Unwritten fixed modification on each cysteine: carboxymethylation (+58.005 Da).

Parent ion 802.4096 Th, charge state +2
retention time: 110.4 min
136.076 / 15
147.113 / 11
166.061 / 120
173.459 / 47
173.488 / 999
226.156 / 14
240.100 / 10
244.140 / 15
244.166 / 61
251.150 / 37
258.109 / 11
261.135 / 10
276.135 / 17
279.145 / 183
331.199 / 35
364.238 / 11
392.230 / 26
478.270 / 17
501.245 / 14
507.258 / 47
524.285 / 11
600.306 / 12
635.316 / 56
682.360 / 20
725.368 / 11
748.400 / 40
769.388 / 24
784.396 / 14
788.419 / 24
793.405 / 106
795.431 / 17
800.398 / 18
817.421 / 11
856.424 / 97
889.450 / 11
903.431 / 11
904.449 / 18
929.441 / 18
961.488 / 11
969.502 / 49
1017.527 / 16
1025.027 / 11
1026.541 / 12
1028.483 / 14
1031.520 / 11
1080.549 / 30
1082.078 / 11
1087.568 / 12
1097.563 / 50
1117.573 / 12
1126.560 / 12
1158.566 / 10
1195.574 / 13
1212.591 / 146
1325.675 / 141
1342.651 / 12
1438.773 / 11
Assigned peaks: y1 +K at 147.113 | y2 +P at 244.166 | y3 +S at 331.199 | y4 +F at 478.270 | y6 +GF at 682.360 | y7 +S at 769.388 | y8 +S at 856.424 | y9 +L at 969.502 | y10 +Q at 1097.563 | y11 +D at 1212.591 | y12 +I at 1325.675 | b1 +(fo)-H at 166.061 | b2 +I at 279.145 | b3 +I at 392.230 | b4 +D at 507.258 | b5 +Q at 635.316 | b6 +L at 748.400 | b10 at 1126.560 | y2-H2O at 226.156 | y11-NH3 at 1195.574 | b2-H2O at 261.135 | b7-H2O at 817.421 | b8-H2O at 904.449 | b12-H2O at 1342.651 | a2 at 251.150 | a3 at 364.238 | precursor-H2O²⁺ at 793.405
Candidate: (fo)-HIIDQLSSGFFSPK (very likely, 85%)
PTMs: formylation on the N-terminus; Mass error: +0.3 ppm; Bond coverage: 12 of 13; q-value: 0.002; Observed mass: 1602.805 Da; Residues the ladder does not order: G9-F10

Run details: This sample is of Sus scrofa origin. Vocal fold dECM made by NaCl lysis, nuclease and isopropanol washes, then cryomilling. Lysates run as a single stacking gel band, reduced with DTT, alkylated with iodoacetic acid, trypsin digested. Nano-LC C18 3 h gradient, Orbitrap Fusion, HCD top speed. The sample: material: vocal fold; treatment: native (not decellularized). Digestion enzyme: trypsin. Acquired on Orbitrap Fusion.